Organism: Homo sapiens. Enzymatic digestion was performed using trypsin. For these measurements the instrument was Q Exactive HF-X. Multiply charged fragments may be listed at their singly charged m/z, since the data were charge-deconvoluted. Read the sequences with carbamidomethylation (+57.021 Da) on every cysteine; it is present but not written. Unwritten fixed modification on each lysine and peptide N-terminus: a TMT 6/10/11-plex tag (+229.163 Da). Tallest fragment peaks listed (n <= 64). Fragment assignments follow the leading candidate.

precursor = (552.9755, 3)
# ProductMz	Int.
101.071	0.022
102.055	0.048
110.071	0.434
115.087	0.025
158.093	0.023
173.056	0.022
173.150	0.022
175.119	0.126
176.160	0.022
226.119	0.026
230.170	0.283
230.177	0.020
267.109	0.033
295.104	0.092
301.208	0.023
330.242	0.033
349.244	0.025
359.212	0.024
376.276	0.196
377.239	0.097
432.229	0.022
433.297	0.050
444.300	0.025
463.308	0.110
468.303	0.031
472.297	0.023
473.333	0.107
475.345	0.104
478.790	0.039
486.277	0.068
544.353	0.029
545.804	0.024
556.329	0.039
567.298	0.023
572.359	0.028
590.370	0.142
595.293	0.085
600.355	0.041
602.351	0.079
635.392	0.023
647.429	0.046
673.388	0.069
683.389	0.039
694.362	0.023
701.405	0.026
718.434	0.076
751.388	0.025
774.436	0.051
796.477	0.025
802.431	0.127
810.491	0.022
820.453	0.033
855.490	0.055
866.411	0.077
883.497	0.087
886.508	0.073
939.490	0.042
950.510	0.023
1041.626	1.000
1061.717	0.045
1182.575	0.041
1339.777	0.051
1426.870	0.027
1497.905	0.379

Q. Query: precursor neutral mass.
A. By the relation M = (m/z − 1.00728) × 3, M is 1655.905 Da.

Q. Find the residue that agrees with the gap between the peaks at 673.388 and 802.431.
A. Gap of 129.043 observed, consistent with residue mass 129.043 for glutamate (E).

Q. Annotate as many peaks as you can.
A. 110.071 Imm-H | 230.170 intact tag | 376.276 y1 | 590.370 y3 | 802.431 b5 | 475.345 y2 | 377.239 b1 | 602.351 b3 | 718.434 y4 | 673.388 b4 | 855.490 y5 | 774.436 a5 | 102.055 Imm-E | 939.490 b6 | 1182.575 b8 | 572.359 y3-18 | 701.405 y4-17 | 349.244 a1 | 101.071 Imm-Q

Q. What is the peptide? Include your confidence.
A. FPQAEHQDVK
Certainty: near certain
Next best: none

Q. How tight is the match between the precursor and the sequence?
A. Calculation gives m/z 552.9752, hence an error of +0.6 ppm.

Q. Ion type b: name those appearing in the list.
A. b1, b3, b4, b5, b6 and b8.